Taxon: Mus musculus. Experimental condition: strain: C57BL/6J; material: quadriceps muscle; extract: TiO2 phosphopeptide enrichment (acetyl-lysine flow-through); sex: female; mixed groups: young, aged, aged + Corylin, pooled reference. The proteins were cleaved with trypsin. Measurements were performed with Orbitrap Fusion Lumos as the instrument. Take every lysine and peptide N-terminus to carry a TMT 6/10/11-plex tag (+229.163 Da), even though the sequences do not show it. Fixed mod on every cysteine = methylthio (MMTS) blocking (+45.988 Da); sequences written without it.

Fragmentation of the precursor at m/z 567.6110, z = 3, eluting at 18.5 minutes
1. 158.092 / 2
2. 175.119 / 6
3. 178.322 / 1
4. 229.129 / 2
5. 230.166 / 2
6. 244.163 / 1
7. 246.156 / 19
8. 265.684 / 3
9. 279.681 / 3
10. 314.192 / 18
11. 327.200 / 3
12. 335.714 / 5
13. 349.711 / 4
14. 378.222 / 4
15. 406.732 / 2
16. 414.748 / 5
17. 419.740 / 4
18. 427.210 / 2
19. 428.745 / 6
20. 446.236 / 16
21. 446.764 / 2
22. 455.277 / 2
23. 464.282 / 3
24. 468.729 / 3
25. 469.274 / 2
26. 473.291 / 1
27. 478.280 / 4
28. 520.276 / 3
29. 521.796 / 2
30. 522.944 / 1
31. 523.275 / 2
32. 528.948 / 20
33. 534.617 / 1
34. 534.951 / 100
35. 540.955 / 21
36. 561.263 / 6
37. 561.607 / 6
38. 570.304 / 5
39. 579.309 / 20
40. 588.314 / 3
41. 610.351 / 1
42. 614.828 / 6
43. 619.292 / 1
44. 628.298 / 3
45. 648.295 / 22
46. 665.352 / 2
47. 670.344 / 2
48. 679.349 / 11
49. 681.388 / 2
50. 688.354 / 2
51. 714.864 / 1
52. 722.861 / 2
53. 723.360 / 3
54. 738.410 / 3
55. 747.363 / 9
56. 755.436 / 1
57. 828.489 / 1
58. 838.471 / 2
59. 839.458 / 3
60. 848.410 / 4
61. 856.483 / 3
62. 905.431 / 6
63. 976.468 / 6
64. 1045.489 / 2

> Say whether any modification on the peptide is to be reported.
Yes, it has phosphorylation on S4.

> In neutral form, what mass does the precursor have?
1699.811 Da, i.e. (m/z − 1.00728) × 3.

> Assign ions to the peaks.
175.119 y1 +R
246.156 y2 +A
446.236 y4 +AE
561.263 y5 +D
648.295 y6 +S
747.363 y7 +V
848.410 y8 +T
905.431 y9 +G
976.468 y10 +A
244.163 b2++ +RT
279.681 b3++ +A
427.210 b6++ +S(ph)AG
628.298 b10++
158.092 y1-NH3
229.129 y2-NH3
1045.489 y11-H3PO4
314.192 b4-H3PO4++
349.711 b5-H3PO4++
755.436 b6-H3PO4
378.222 b6-H3PO4++
856.483 b7-H3PO4
428.745 b7-H3PO4++
468.729 b7-H2O++
478.280 b8-H3PO4++
521.796 b9-H3PO4++
579.309 b10-H3PO4++
619.292 b10-H2O++
614.828 b11-H3PO4++
679.349 b12-H3PO4++
714.864 b13-H3PO4++
534.951 prec-H3PO4+++
561.607 prec-H2O+++

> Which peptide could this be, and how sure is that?
RTAS(ph)AGTVSDAEAR
Estimated confidence: near certain
Other contenders: nothing close

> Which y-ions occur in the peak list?
y1, y2, y4, y5, y6, y7, y8, y9 and y10.

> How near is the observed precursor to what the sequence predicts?
From the calculated m/z, 567.6104, an error of +1.1 ppm follows.